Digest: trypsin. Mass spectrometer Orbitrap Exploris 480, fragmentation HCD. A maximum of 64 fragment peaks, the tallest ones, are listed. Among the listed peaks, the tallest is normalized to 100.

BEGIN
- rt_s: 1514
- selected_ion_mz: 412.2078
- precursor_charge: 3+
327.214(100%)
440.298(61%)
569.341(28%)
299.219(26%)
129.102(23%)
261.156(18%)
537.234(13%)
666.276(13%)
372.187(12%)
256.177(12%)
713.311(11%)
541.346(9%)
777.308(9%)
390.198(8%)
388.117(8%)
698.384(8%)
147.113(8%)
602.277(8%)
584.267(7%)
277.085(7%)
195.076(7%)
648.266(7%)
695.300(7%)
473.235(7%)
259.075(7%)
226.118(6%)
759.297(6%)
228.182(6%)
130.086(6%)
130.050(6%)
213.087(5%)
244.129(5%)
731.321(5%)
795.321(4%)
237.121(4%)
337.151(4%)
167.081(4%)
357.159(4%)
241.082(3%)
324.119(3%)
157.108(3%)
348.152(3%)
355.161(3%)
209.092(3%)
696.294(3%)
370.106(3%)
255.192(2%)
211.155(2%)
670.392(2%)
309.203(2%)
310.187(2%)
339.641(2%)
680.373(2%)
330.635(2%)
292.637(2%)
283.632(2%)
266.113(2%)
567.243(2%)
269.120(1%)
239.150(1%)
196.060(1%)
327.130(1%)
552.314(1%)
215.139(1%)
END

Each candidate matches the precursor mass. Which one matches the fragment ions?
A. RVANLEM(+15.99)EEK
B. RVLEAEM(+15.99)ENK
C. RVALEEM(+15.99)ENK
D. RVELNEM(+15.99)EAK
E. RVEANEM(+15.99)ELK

RVALEEM(+15.99)ENK, labeled C. Matched b and y ions stand at 3 for A, 9 for B, 12 for C, 2 for D and 2 for E.

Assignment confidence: 99%
Identified fragments: 129.10 [y1-H2O], 130.09 [y1-NH3], 147.11 [y1], 228.18 [a2], 237.12 [y4-CH4SO^2], 239.15 [b2-NH3], 244.13 [y2-NH3], 256.18 [b2], 259.08 [internal EM(+15.99)-H2O], 261.16 [y2], 269.12 [y4^2], 277.09 [internal EM(+15.99)], 299.22 [a3], 309.20 [b3-H2O], 310.19 [b3-NH3], 327.21 [b3], 372.19 [y3-H2O], 390.20 [y3], 440.30 [b4], 473.24 [y4-CH4SO], 537.23 [y4], 541.35 [a5], 552.31 [b5-NH3], 569.34 [b5], 602.28 [y5-CH4SO], 648.27 [y5-H2O], 666.28 [y5], 670.39 [a6], 680.37 [b6-H2O], 698.38 [b6], 731.32 [y6-CH4SO], 777.31 [y6-H2O], 795.32 [y6]